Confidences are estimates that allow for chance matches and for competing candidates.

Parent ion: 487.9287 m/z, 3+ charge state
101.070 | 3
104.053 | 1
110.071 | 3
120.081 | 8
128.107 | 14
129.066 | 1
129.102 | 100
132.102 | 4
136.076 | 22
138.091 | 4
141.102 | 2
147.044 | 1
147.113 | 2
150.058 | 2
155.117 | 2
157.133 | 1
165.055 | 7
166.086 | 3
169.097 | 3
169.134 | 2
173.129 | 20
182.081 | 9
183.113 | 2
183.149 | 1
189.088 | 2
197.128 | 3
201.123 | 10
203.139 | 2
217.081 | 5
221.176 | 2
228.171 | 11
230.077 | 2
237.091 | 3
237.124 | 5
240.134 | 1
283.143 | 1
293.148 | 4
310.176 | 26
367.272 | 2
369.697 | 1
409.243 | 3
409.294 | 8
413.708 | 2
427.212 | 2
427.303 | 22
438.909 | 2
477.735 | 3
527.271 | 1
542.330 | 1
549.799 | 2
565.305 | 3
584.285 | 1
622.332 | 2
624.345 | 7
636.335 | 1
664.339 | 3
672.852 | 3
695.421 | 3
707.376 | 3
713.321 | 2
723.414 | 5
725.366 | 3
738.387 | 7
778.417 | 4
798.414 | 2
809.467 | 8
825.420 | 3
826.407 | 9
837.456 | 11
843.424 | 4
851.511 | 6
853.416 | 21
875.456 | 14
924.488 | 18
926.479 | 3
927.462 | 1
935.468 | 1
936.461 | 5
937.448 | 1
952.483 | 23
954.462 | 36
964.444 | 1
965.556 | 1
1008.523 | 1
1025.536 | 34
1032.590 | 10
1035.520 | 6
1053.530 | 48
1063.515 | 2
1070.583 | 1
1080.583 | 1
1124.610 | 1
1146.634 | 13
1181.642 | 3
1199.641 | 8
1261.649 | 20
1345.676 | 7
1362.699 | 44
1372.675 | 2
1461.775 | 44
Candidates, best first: {"VTDNPRELQVKY": "very high"}
Modifications: none
Chemical formula: C64H104N18O21
Monoisotopic mass: 1460.7623 Da
Explained intensity: 43%
Cleavages seen: 7 of 11
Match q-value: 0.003
Organism: Homo sapiens
Measured neutral mass: 1460.764 Da
Fragment matches: 182.081 y1; 310.176 y2; 409.243 y3; 1032.590 y8; 1146.634 y9; 1261.649 y10; 1362.699 y11; 201.123 b2; 1053.530 b9; 527.271 b9^2+; 293.148 y2-NH3; 565.305 y9-NH3^2+; 622.332 y10-H2O^2+; 1345.676 y11-NH3; 672.852 y11-H2O^2+; 183.113 b2-H2O; 1035.520 b9-H2O; 173.129 a2; 1025.536 a9; 1461.775 p; 624.345 internal PRELQ; 723.414 internal PRELQV; 101.070 Q immonium; 136.076 Y immonium

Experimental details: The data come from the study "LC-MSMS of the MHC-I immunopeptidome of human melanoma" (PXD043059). The sample was obtained from Homo sapiens. Experimental condition: extract: MHC class I immunoprecipitated peptides. No digest: the peptides were measured without adding a protease. Instrument = orbitrap.